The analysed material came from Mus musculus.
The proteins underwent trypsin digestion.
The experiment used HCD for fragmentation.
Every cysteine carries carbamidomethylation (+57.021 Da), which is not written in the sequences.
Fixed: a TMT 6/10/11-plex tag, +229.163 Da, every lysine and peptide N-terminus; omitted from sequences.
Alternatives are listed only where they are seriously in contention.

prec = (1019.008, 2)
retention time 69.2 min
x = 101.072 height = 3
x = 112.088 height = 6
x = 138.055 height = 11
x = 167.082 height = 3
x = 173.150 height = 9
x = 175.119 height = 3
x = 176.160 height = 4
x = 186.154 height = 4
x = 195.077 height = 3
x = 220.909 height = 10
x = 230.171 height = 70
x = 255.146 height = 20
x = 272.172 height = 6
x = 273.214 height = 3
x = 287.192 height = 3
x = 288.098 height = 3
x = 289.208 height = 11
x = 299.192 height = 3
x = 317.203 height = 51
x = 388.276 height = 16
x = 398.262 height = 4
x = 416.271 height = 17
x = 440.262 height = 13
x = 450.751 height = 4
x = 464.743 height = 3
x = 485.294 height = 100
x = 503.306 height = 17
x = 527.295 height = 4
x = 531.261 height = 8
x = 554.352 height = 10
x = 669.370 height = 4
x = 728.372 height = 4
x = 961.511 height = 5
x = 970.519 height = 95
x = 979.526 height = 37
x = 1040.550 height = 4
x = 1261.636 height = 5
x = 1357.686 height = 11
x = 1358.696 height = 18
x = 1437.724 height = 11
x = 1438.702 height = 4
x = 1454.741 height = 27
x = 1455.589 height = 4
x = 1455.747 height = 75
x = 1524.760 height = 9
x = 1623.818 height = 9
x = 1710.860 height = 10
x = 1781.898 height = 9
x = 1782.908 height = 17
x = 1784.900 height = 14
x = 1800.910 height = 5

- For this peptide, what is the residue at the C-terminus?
  Arginine, written R.

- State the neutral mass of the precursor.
  Applying (m/z − 1.00728) × 2 yields 2036.001 Da.

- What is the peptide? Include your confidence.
  1. SVS[+79.9663]PPGYAAQTAASPAPR - near certain

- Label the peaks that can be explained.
  m/z 101.072: imm Q
m/z 112.088: imm R-NH3
m/z 175.119: y1
m/z 230.171: intact tag
m/z 255.146: y2-NH3
m/z 272.172: y2
m/z 289.208: a1
m/z 317.203: b1
m/z 388.276: a2
m/z 398.262: b2-H2O
m/z 416.271: b2
m/z 440.262: y4
m/z 485.294: b3-H3PO4
m/z 527.295: y5
m/z 669.370: y7
m/z 970.519: b8-H3PO4
m/z 1040.550: y11
m/z 1357.686: y14
m/z 1437.724: y15-NH3
m/z 1454.741: y15